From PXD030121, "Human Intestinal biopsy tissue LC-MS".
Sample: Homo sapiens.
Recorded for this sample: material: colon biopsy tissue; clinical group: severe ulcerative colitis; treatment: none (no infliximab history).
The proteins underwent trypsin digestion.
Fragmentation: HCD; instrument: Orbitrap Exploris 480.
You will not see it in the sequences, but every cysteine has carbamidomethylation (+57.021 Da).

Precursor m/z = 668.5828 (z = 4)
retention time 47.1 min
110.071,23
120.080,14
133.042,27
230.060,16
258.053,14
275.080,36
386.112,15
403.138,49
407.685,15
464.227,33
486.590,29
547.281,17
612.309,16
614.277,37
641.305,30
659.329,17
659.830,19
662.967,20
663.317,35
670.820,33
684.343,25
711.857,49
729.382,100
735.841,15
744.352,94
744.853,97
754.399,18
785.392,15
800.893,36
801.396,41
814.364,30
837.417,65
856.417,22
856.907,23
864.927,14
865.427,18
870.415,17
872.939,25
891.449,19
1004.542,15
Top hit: HPYK[Carbamyl]MNLASEPQEVLHIGSAHNR (prob. 35%)
Annotated peaks: 641.305 = y6, 754.399 = y7 +I, 891.449 = y8 +H, 1004.542 = y9 +L, 729.382 = y13^2, 486.590 = y13^3, 837.417 = y15^2 +SE, 872.939 = y16^2 +A, 814.364 = b6, 407.685 = b6^2, 464.227 = b7^2 +L, 785.392 = y14-NH3^2, 110.071 = immonium H